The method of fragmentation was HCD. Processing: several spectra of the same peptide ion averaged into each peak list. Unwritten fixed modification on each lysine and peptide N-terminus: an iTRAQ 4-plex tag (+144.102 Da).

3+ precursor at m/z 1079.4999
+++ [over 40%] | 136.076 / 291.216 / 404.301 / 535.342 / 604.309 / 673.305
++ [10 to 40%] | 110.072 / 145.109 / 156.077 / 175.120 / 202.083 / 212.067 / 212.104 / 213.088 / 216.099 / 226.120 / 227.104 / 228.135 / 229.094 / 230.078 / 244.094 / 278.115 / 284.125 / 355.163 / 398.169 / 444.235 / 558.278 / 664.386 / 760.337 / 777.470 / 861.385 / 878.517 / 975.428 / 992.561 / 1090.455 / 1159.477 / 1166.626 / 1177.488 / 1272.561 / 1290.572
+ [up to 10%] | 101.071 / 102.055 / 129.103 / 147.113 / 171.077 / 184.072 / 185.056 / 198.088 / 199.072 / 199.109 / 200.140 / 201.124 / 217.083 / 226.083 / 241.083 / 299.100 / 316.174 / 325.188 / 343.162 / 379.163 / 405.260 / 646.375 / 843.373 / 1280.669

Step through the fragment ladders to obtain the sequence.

Precursor at m/z 1079.4999 and 3+, hence neutral mass 3235.478 Da.

y ladder, starting at 19.018 for water plus a proton, read from the C-terminus:
y1 291.216: +272.198 = K(+144.10)
y2 404.301: +113.085 = L/I
y3 535.342: +131.041 = M
y4 664.386: +129.044 = E
y5 777.470: +113.084 = L/I
y6 878.517: +101.047 = T
y7 992.561: +114.044 = N
y9 1166.626: +174.065 = a gap that fits A + C, or S + S (order open)
y10 1280.669: +114.043 = N
Gap between the last y ion and the whole peptide (MH+): 1955.82 = residues not identified by this step

b ladder as read from the N-terminus, with a proton (1.007) as the base:
b2 316.174: +315.167 = a gap that fits G + N, after taking off the terminal +144.10 (order open)
b3 444.235: +128.061 = Q
b4 558.278: +114.043 = N
b5 673.305: +115.027 = D
b6 760.337: +87.032 = S
b7 861.385: +101.048 = T
b8 975.428: +114.043 = N
b9 1090.455: +115.027 = D
b10 1177.488: +87.033 = S
b11 1290.572: +113.084 = L/I

Joining the ladders at b 1290.572 and y 1280.669: 666.25 = residues not identified by this step

Sequence with mass gaps: {315.167}QNDSTNDSL{666.25}N{174.065}NTLEMLK. L = Leu or Ile.

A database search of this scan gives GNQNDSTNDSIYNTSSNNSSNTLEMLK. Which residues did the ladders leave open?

315.167: [iTRAQ4plex]-GN, 315.166 by calculation
666.25: YNTSSN, 666.261 by calculation
174.065: SS, 174.064 by calculation
Calculated mass 3235.478 Da; observed 3235.478 Da.

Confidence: 99%
Marked peaks:
imm Q	101.071
imm E	102.055
imm Y	136.076
whole tag	145.109
internal-SN-H2O	184.072
internal-TN-H2O	198.088
internal-SI	201.124
internal-SN	202.083
internal-TN	216.099
internal-NN	229.094
internal-ND	230.078
internal-YN	278.115
y1	291.216
b2	316.174
internal-YNT	379.163
y2	404.301
b3	444.235
y3	535.342
b4	558.278
y4-H2O	646.375
y4	664.386
b5	673.305
b6	760.337
y5	777.470
b7-H2O	843.373
b7	861.385
y6	878.517
b8	975.428
y7	992.561
b9	1090.455
b10-H2O	1159.477
y9	1166.626
b10	1177.488
b11-H2O	1272.561
y10	1280.669
b11	1290.572